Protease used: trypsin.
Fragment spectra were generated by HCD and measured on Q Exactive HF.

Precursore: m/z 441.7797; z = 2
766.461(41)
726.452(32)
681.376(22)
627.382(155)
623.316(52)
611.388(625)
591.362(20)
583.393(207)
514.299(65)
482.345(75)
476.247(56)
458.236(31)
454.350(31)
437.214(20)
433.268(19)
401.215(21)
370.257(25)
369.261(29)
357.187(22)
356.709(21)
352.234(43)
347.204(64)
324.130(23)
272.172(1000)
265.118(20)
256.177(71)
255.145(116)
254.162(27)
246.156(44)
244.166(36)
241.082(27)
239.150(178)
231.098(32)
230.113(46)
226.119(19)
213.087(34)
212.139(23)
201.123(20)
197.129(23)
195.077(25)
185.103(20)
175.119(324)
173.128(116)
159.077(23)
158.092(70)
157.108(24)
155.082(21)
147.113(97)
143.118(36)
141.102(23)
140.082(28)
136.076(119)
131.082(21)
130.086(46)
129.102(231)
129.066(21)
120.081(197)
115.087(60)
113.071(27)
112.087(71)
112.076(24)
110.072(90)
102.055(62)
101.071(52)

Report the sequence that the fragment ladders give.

The precursor has m/z 441.7797 and charge 2+, which gives a neutral mass of 881.545 Da.

y series, C-terminal end first, starting from the mass of water plus a proton (19.018):
y1 175.119: +156.101 = R
y2 272.172: +97.053 = P
y3 401.215: +129.043 = E
y4 514.299: +113.084 = L/I
y5 627.382: +113.083 = L/I
The gap from the last y ion to the whole peptide (MH+) is 255.17, which corresponds to a gap that may be R + V (this step gives no order)

Here is the b series, read from the N-terminus and starting from a proton (1.007):
b2 256.177: +255.170 = a gap that may be R + V (this step gives no order)
b3 369.261: +113.084 = L/I
b4 482.345: +113.084 = L/I
b5 611.388: +129.043 = E
Final b -> MH+ less water: 253.15 = a gap that may be P + R (this step gives no order)

Putting the steps together: <gap 255.170>LLEPR. This is not a full sequence. Leu and Ile weigh the same, so both are written L.

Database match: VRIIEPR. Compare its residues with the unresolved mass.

Gap 255.170 -> VR (255.170)
Total: 881.545 Da calculated, 881.545 Da from the precursor.

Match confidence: 99%
What each peak is:
E immonium: 102.055
R-NH3 immonium: 112.087
y1-H2O: 157.108
y1-NH3: 158.092
y1: 175.119
b2-NH3: 239.150
y2-H2O: 254.162
y2-NH3: 255.145
b2: 256.177
y2: 272.172
b3-NH3: 352.234
b3: 369.261
y3: 401.215
p-NH3++: 433.268
a4: 454.350
b4: 482.345
y4: 514.299
a5: 583.393
b5: 611.388
y5: 627.382
y6-NH3: 766.461